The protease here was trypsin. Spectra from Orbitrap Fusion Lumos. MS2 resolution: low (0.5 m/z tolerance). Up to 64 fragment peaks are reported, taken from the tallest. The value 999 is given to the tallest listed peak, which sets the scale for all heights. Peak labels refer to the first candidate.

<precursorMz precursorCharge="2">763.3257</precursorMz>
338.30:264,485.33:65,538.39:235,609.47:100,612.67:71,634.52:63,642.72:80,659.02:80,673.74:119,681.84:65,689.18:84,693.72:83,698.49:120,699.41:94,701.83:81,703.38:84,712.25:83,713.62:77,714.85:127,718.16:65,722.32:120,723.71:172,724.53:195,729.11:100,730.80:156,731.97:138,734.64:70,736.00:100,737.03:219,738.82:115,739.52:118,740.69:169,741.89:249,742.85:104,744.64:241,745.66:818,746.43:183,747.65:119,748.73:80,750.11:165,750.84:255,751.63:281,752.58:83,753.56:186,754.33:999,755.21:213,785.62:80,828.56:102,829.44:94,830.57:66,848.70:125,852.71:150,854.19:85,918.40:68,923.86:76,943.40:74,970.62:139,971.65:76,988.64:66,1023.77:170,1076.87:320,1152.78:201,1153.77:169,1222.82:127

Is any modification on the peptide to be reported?
No, none to report.

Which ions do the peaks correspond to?
338.30 -> y2 +YR, 538.39 -> y4 +TV, 609.47 -> y5 +A, 723.71 -> y6 +N, 852.71 -> y7 +E, 1023.77 -> y9 +GN, 1152.78 -> y10 +E, 634.52 -> y11^2 +D, 988.64 -> b9, 485.33 -> b4-H2O, 785.62 -> b7-H2O, 970.62 -> b9-H2O, 754.33 -> prec-H2O^2, 1153.77 -> y10+i

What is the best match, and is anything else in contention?
EEDEGNENATVYR [99%]

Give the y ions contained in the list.
y2, y4, y5, y6, y7, y9, y10 and y11.

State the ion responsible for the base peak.
The peak at m/z 754.33 is assigned to prec-H2O^2, which represents the whole peptide after loss of water.

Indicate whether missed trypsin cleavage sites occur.
Zero missed sites.

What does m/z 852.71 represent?
For m/z 852.71, the assignment is y7: the last 7 residues (ENATVYR), charge 1+.